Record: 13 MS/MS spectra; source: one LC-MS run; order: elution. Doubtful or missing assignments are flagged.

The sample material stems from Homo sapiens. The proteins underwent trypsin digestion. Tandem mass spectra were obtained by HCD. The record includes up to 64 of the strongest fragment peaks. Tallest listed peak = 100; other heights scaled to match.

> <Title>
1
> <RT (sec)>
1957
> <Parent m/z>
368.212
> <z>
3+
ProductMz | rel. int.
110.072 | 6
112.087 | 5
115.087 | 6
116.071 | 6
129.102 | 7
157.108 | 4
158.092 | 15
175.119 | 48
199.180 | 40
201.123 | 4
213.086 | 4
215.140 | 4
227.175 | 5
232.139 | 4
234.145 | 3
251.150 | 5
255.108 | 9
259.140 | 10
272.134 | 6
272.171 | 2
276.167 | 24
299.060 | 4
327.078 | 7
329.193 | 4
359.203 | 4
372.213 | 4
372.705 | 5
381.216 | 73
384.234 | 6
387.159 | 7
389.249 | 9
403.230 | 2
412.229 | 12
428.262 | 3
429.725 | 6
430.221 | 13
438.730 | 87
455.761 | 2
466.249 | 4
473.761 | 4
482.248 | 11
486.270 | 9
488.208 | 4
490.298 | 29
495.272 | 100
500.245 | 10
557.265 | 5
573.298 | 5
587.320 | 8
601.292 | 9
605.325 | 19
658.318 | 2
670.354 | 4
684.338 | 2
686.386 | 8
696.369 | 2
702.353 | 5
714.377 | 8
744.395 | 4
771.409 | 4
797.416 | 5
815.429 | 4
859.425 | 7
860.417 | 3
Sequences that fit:
  LLN[+0.9840]RDTITR - 0.99
Ion assignments:
m/z 112.087: R-NH3 immonium
m/z 157.108: y1-H2O
m/z 158.092: y1-NH3
m/z 175.119: y1
m/z 199.180: a2
m/z 215.140: internal TI
m/z 227.175: b2
m/z 259.140: y2-NH3
m/z 272.134: internal N[+0.9840]R
m/z 276.167: y2
m/z 372.213: y6-H2O²⁺
m/z 372.705: y6-NH3²⁺
m/z 381.216: y6²⁺
m/z 387.159: internal N[+0.9840]RD
m/z 389.249: y3
m/z 429.725: y7-H2O²⁺
m/z 430.221: y7-NH3²⁺
m/z 438.730: y7²⁺
m/z 486.270: y8-H2O²⁺
m/z 488.208: internal N[+0.9840]RDT
m/z 490.298: y4
m/z 495.272: y8²⁺
m/z 500.245: internal LN[+0.9840]RD
m/z 587.320: y5-H2O
m/z 605.325: y5
m/z 686.386: a6
m/z 696.369: b6-H2O
m/z 714.377: b6
m/z 744.395: y6-NH3
m/z 859.425: y7-NH3

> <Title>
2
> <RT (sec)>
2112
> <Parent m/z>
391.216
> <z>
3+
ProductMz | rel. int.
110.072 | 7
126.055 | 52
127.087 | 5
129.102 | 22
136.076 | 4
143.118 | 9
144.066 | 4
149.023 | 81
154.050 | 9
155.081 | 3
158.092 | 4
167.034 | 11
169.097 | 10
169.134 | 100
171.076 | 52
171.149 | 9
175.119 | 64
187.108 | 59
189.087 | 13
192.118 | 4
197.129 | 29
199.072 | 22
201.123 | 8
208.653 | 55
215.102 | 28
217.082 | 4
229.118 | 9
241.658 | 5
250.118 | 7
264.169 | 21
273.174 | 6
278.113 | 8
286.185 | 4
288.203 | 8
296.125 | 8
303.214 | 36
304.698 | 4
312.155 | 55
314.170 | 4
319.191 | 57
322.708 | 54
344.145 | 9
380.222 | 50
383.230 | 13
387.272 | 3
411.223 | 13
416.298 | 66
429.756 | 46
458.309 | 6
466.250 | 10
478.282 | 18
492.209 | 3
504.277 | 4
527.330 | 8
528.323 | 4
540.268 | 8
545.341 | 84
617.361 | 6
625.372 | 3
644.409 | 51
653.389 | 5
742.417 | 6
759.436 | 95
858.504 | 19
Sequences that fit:
  Q[+0.9840]SPVDVELKR - 0.99
Ion assignments:
m/z 158.092: y1-NH3
m/z 169.134: internal PV-CO
m/z 175.119: y1
m/z 187.108: internal VD-CO
m/z 189.087: a2
m/z 197.129: internal PV
m/z 199.072: b2-H2O
m/z 201.123: internal VE-CO
m/z 208.653: y3²⁺
m/z 215.102: internal VD
m/z 217.082: b2
m/z 229.118: internal VE
m/z 264.169: y4-H2O²⁺
m/z 273.174: y4²⁺
m/z 286.185: y2-NH3
m/z 296.125: b3-H2O
m/z 303.214: y2
m/z 312.155: internal PVD
m/z 314.170: internal VDV
m/z 319.191: y8³⁺
m/z 322.708: y5²⁺
m/z 344.145: internal DVE
m/z 380.222: y6²⁺
m/z 411.223: internal PVDV
m/z 416.298: y3
m/z 429.756: y7²⁺
m/z 478.282: y8²⁺
m/z 527.330: y4-H2O
m/z 540.268: internal PVDVE
m/z 545.341: y4
m/z 644.409: y5
m/z 742.417: y6-NH3
m/z 759.436: y6
m/z 858.504: y7

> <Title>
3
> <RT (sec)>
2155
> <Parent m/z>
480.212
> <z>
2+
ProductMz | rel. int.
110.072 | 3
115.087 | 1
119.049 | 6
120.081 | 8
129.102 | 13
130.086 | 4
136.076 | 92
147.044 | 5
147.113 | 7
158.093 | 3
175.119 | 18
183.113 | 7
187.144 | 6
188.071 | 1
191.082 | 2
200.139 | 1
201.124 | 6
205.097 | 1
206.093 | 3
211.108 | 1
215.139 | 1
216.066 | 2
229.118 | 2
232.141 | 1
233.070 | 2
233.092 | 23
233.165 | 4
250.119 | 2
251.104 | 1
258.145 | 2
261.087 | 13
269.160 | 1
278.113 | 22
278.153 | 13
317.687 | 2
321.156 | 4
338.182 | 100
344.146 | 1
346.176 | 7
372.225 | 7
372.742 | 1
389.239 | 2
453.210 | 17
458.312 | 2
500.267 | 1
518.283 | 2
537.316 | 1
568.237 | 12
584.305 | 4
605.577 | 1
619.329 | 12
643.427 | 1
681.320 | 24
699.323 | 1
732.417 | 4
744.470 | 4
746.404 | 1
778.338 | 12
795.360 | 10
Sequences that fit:
  YNLDDYR with an M+1 precursor - 0.90
Ion assignments:
m/z 136.076: Y immonium
m/z 158.093: y1-NH3
m/z 175.119: y1
m/z 201.124: internal LD-CO
m/z 229.118: internal LD
m/z 250.119: a2
m/z 261.087: b2-NH3
m/z 278.113: b2
m/z 321.156: y2-NH3
m/z 338.182: y2
m/z 344.146: internal LDD
m/z 453.210: y3
m/z 568.237: y4
m/z 681.320: y5
m/z 778.338: y6-NH3
m/z 795.360: y6

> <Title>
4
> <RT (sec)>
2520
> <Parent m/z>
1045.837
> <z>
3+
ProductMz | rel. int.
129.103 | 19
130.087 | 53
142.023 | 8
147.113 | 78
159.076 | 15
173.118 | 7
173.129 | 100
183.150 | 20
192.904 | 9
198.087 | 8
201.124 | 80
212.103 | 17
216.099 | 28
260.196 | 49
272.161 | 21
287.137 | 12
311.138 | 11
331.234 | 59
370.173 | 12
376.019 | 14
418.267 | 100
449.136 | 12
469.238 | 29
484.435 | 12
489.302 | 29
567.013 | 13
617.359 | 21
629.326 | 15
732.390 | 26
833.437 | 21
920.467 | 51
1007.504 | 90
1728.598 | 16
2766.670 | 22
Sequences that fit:
  TVASQPISTQTLVEGENDEQSSTDQASAIK with an M+1 precursor - 0.80
Ion assignments:
m/z 129.103: y1-H2O
m/z 130.087: y1-NH3
m/z 147.113: y1
m/z 159.076: internal AS
m/z 173.129: a2
m/z 198.087: internal SQ-H2O
m/z 201.124: b2
m/z 216.099: internal SQ
m/z 260.196: y2
m/z 272.161: b3
m/z 287.137: internal ASQ
m/z 331.234: y3
m/z 418.267: y4
m/z 469.238: b5-H2O
m/z 489.302: y5
m/z 617.359: y6
m/z 732.390: y7
m/z 833.437: y8
m/z 920.467: y9
m/z 1007.504: y10

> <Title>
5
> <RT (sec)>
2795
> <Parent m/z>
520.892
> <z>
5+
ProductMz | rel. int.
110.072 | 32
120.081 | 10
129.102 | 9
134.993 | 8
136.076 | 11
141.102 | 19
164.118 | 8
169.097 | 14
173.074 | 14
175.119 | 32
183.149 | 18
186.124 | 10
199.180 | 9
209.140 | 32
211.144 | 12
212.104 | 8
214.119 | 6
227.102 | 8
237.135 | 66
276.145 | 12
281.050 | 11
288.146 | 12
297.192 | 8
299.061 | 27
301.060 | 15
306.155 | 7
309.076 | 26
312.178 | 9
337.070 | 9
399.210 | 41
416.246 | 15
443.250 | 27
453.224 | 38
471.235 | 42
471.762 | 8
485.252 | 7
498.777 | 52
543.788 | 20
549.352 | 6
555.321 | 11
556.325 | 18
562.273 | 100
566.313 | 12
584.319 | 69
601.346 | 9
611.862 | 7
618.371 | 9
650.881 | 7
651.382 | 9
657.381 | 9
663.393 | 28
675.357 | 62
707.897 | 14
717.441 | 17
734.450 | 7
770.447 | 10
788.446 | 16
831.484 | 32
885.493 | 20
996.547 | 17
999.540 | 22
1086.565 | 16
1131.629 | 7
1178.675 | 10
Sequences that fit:
  HVSFLPAPRPVVNVSGGPLLYSHR with an M+1 precursor - 0.90
Ion assignments:
m/z 110.072: H immonium
m/z 120.081: F immonium
m/z 136.076: Y immonium
m/z 141.102: internal PA-CO
m/z 169.097: internal PA
m/z 175.119: y1
m/z 183.149: internal LP-CO
m/z 186.124: internal VN-CO
m/z 209.140: a2
m/z 211.144: internal LP
m/z 212.104: internal GGP
m/z 214.119: internal VN
m/z 237.135: b2
m/z 306.155: b3-H2O
m/z 312.178: y2
m/z 399.210: y3
m/z 443.250: y7²⁺
m/z 453.224: b4-H2O
m/z 471.235: b4
m/z 471.762: y8²⁺
m/z 543.788: y10²⁺
m/z 549.352: internal PRPVV
m/z 556.325: a5
m/z 562.273: y4
m/z 566.313: b5-H2O
m/z 584.319: b5
m/z 601.346: b11²⁺
m/z 618.371: internal PAPRPV
m/z 650.881: b12²⁺
m/z 651.382: b12²⁺+i
m/z 663.393: internal PRPVVN
m/z 675.357: y5
m/z 707.897: b13²⁺
m/z 788.446: y6
m/z 885.493: y7
m/z 999.540: y9
m/z 1086.565: y10

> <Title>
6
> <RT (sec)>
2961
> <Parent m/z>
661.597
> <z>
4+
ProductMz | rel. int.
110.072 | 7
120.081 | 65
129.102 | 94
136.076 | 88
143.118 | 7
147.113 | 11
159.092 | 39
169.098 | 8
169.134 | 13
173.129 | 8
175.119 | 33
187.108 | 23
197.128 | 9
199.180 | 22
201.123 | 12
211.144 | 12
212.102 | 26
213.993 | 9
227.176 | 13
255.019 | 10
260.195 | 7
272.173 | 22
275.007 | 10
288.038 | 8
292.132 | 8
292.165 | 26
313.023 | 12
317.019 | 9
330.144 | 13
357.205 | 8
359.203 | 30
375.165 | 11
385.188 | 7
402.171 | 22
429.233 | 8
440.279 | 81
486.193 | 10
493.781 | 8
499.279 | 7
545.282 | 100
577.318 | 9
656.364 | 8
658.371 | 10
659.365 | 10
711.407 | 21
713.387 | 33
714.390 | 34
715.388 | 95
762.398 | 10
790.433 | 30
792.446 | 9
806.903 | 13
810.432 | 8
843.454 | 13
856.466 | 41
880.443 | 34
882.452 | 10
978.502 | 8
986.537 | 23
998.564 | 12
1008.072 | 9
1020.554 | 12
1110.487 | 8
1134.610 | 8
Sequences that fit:
  YKGVWRPPLVDNPNYQGIWSPR with an M+1 precursor - 0.90
Ion assignments:
m/z 136.076: Y immonium
m/z 159.092: W immonium
m/z 175.119: y1
m/z 272.173: y2
m/z 292.165: b2
m/z 359.203: y3
m/z 375.165: internal PNY
m/z 499.279: internal GVWR
m/z 545.282: y4
m/z 656.364: b11²⁺
m/z 658.371: y5
m/z 713.387: b12²⁺
m/z 715.388: y6
m/z 790.433: b6
m/z 810.432: b14-NH3²⁺
m/z 843.454: y7

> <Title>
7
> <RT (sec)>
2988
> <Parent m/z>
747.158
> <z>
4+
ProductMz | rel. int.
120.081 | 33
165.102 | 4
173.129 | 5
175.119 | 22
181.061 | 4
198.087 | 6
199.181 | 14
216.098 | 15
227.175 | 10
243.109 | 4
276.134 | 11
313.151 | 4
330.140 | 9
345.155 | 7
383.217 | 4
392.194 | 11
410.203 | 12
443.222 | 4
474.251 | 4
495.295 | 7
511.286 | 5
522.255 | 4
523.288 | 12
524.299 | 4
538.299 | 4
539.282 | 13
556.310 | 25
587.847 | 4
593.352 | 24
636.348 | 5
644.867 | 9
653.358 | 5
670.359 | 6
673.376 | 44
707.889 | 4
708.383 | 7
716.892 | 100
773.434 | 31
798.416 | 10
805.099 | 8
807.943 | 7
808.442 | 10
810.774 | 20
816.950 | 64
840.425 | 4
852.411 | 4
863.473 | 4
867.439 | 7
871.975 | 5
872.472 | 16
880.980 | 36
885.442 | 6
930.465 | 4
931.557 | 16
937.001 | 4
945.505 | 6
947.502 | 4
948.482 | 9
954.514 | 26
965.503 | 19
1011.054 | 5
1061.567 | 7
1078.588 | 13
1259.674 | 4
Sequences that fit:
  LLSQNPPSQIFQSLSGNSRPLQPLAHR - 0.99
Ion assignments:
m/z 120.081: F immonium
m/z 175.119: y1
m/z 198.087: internal SQ-H2O
m/z 199.181: a2
m/z 216.098: internal SQ
m/z 227.175: b2
m/z 243.109: internal QN
m/z 276.134: internal FQ
m/z 313.151: internal PSQ
m/z 330.140: internal SQN
m/z 383.217: y3
m/z 410.203: internal PPSQ
m/z 443.222: internal LSQN
m/z 523.288: internal PPSQI
m/z 538.299: b5-H2O
m/z 539.282: b5-NH3
m/z 556.310: b5
m/z 587.847: y10²⁺
m/z 593.352: y5
m/z 644.867: y11²⁺
m/z 653.358: b6
m/z 670.359: internal PPSQIF
m/z 673.376: y12²⁺
m/z 707.889: y13-H2O²⁺
m/z 708.383: y13-NH3²⁺
m/z 716.892: y13²⁺
m/z 773.434: y14²⁺
m/z 807.943: y15-H2O²⁺
m/z 808.442: y15-NH3²⁺
m/z 810.774: y22³⁺
m/z 816.950: y15²⁺
m/z 871.975: y16-H2O²⁺
m/z 872.472: y16-NH3²⁺
m/z 880.980: y16²⁺
m/z 945.505: y17-H2O²⁺
m/z 947.502: b9-H2O
m/z 948.482: b9-NH3
m/z 954.514: y17²⁺
m/z 965.503: b9
m/z 1011.054: y18²⁺
m/z 1061.567: b10-NH3
m/z 1078.588: b10

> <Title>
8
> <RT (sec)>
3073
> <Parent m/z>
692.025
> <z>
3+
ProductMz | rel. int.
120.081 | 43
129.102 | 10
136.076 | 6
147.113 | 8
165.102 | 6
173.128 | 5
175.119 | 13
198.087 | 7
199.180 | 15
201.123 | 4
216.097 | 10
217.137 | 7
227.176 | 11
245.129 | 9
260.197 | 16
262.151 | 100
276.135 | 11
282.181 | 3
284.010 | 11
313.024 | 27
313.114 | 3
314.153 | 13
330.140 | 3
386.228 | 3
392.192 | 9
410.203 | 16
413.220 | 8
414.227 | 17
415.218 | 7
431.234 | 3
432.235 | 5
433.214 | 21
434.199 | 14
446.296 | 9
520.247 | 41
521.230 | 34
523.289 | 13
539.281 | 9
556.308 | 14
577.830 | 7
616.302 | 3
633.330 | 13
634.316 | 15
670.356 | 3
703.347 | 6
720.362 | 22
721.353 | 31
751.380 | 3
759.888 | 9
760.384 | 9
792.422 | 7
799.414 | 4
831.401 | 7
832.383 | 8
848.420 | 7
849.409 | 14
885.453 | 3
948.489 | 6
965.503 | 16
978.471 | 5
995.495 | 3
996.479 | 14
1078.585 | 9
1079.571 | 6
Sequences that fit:
  LLSQNPPSQIFQSLSGN[+0.9840]SR - 0.85
  LLSQNPPSQIFQ[+0.9840]SLSGNSR - 0.15
Too few site-determining ions to place the modification firmly.
Ion assignments (top candidate):
m/z 120.081: F immonium
m/z 173.128: internal LS-CO
m/z 175.119: y1
m/z 198.087: internal SQ-H2O
m/z 199.180: a2
m/z 201.123: internal LS
m/z 216.097: internal SQ
m/z 227.176: b2
m/z 262.151: y2
m/z 276.135: internal FQ
m/z 330.140: internal SQN
m/z 410.203: internal PPSQ
m/z 434.199: y4
m/z 521.230: y5
m/z 523.289: internal PPSQI
m/z 539.281: b5-NH3
m/z 556.308: b5
m/z 616.302: y6-H2O
m/z 634.316: y6
m/z 670.356: internal PPSQIF
m/z 721.353: y7
m/z 759.888: y14²⁺
m/z 760.384: y14²⁺+i
m/z 831.401: y8-H2O
m/z 832.383: y8-NH3
m/z 849.409: y8
m/z 948.489: b9-NH3
m/z 965.503: b9
m/z 978.471: y9-H2O
m/z 996.479: y9
m/z 1078.585: b10

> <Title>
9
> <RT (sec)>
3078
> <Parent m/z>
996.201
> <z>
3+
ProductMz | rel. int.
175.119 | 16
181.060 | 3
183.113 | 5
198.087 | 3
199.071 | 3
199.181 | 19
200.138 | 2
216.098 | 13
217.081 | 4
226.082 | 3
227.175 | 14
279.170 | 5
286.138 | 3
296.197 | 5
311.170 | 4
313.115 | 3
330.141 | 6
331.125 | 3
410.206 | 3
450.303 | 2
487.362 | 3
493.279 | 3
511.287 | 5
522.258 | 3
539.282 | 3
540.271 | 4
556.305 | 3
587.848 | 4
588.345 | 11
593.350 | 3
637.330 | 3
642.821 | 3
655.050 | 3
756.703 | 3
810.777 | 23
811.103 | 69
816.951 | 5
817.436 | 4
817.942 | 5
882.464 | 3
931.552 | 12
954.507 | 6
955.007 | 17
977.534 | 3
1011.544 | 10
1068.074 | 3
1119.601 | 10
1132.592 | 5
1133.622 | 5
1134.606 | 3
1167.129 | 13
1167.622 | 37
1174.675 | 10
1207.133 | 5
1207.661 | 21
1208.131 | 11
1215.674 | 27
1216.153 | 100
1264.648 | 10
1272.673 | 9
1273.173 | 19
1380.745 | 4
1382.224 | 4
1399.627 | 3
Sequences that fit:
  LLSQNPPSQIFQSLSGN[+0.9840]SRPLQPLAHR - 0.60
  LLSQNPPSQIFQ[+0.9840]SLSGNSRPLQPLAHR - 0.30
Too few site-determining ions to place the modification firmly.
Ion assignments (top candidate):
m/z 175.119: y1
m/z 198.087: internal SQ-H2O
m/z 199.181: a2
m/z 216.098: internal SQ
m/z 227.175: b2
m/z 296.197: b3-H2O
m/z 330.141: internal SQN
m/z 410.206: internal PPSQ
m/z 539.282: b5-NH3
m/z 556.305: b5
m/z 587.848: y10²⁺
m/z 593.350: y5
m/z 817.436: y15²⁺
m/z 817.942: y15²⁺+i
m/z 931.552: y8
m/z 955.007: y17²⁺
m/z 1011.544: y18²⁺
m/z 1167.622: y21²⁺
m/z 1174.675: y10
m/z 1207.133: y22-H2O²⁺
m/z 1207.661: b11-H2O
m/z 1216.153: y22²⁺
m/z 1264.648: y23-NH3²⁺
m/z 1272.673: y11-NH3
m/z 1273.173: y23²⁺

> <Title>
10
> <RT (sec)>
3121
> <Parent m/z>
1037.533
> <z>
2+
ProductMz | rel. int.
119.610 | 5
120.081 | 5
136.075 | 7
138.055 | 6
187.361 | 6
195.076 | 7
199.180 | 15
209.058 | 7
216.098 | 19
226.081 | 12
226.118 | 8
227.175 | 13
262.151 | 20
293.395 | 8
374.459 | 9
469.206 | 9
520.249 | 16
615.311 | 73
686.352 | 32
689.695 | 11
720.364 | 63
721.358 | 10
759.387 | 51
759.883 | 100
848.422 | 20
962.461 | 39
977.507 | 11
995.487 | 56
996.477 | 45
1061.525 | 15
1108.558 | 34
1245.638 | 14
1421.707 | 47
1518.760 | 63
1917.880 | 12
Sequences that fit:
  LLSQNPPSQ[+0.9840]IFQSLSGNSR - 0.99
Ion assignments:
m/z 120.081: F immonium
m/z 199.180: a2
m/z 216.098: internal SQ
m/z 227.175: b2
m/z 262.151: y2
m/z 520.249: y5
m/z 720.364: y7
m/z 759.883: y14²⁺
m/z 848.422: y8
m/z 995.487: y9
m/z 1421.707: y13
m/z 1518.760: y14

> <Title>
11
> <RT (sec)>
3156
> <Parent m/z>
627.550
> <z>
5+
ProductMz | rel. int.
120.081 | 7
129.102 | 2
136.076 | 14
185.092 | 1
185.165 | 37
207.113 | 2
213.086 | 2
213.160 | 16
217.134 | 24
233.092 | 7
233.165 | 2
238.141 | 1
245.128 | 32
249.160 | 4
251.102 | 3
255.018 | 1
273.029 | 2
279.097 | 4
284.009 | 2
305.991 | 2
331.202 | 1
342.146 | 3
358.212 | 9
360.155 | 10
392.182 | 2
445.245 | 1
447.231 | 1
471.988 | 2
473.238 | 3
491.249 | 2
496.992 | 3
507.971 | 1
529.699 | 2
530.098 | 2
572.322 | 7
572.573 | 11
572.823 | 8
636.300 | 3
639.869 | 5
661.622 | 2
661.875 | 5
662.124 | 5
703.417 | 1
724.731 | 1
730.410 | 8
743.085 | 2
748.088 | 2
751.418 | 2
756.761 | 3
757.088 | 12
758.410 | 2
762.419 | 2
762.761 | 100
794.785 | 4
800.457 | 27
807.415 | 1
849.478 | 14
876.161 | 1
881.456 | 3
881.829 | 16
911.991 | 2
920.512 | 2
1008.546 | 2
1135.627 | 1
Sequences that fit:
  VLYDPFLPPLRLSTGGEKLRGTLYNTGR - 0.90
Ion assignments:
m/z 120.081: F immonium
m/z 136.076: Y immonium
m/z 185.092: internal DP-CO
m/z 185.165: a2
m/z 213.086: internal DP
m/z 213.160: b2
m/z 217.134: internal PF-CO
m/z 245.128: internal PF
m/z 251.102: internal YD-CO
m/z 279.097: internal YD
m/z 358.212: b3-H2O
m/z 360.155: internal DPF
m/z 392.182: internal LYD
m/z 447.231: y4
m/z 473.238: b4-H2O
m/z 491.249: b4
m/z 639.869: y11²⁺
m/z 730.410: y20³⁺
m/z 762.761: y21³⁺
m/z 800.457: y22³⁺
m/z 849.478: y23³⁺
m/z 881.456: y8
m/z 881.829: y24³⁺
m/z 911.991: y17²⁺

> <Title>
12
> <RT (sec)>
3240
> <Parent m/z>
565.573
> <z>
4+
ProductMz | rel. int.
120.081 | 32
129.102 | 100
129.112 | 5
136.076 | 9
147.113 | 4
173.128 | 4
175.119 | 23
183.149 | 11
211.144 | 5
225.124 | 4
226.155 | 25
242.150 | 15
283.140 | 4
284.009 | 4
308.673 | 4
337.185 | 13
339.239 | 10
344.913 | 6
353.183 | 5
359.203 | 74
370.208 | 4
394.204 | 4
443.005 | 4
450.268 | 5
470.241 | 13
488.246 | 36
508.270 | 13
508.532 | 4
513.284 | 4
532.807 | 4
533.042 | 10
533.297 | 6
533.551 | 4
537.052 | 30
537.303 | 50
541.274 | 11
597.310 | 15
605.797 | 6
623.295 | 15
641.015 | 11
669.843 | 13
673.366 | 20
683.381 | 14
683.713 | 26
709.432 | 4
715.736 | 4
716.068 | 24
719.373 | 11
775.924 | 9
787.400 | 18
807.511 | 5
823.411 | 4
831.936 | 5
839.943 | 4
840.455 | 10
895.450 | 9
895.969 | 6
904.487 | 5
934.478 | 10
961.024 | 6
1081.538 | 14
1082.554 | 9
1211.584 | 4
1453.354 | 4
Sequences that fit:
  IPKIQQLVKEFFNGKEPSR with an M+1 precursor - 0.85
Ion assignments:
m/z 120.081: F immonium
m/z 129.112: R immonium
m/z 175.119: y1
m/z 183.149: a2
m/z 211.144: b2
m/z 225.124: y6³⁺
m/z 226.155: internal PK
m/z 242.150: internal IQ
m/z 308.673: y5²⁺
m/z 337.185: y6²⁺
m/z 339.239: b3
m/z 359.203: y3
m/z 370.208: internal IQQ
m/z 394.204: y7²⁺
m/z 470.241: y4-H2O
m/z 488.246: y4
m/z 537.052: y18⁴⁺
m/z 537.303: y18⁴⁺+i
m/z 541.274: y9²⁺
m/z 605.797: y10²⁺
m/z 669.843: y11²⁺
m/z 673.366: y6
m/z 683.381: y17³⁺
m/z 683.713: y17³⁺+i
m/z 715.736: y18³⁺
m/z 716.068: y18³⁺+i
m/z 719.373: y12²⁺
m/z 775.924: y13²⁺
m/z 787.400: y7
m/z 839.943: y14²⁺
m/z 895.450: y15-NH3²⁺
m/z 934.478: y8
m/z 1081.538: y9

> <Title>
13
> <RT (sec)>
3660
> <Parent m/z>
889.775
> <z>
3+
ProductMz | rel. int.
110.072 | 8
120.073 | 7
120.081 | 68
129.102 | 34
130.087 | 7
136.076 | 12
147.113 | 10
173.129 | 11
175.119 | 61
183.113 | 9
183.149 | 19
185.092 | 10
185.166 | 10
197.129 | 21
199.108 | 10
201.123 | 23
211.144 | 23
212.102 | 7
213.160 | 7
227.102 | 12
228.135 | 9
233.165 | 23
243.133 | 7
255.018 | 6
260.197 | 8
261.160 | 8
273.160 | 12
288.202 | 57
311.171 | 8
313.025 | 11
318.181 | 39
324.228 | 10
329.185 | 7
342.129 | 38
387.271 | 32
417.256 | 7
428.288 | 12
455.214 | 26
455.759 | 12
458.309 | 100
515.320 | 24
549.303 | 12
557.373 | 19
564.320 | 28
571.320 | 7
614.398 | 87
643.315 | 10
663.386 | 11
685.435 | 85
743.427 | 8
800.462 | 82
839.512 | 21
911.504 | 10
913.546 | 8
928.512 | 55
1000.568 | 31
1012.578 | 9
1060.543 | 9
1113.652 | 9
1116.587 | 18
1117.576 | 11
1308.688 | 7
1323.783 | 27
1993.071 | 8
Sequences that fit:
  IGFIFVVNDSEDVDGMQDAGVAVLR with an M+1 precursor - 0.75
  IGFIFVVN[+0.9840]DSEDVDGMQDAGVAVLR - 0.15
Ion assignments (top candidate):
m/z 120.081: F immonium
m/z 175.119: y1
m/z 185.166: internal VL-CO
m/z 213.160: internal VL
m/z 228.135: internal AGV
m/z 233.165: internal FI-CO
m/z 261.160: internal FI
m/z 288.202: y2
m/z 318.181: b3
m/z 387.271: y3
m/z 455.759: y9-H2O²⁺
m/z 458.309: y4
m/z 557.373: y5
m/z 614.398: y6
m/z 685.435: y7
m/z 800.462: y8
m/z 1116.587: y11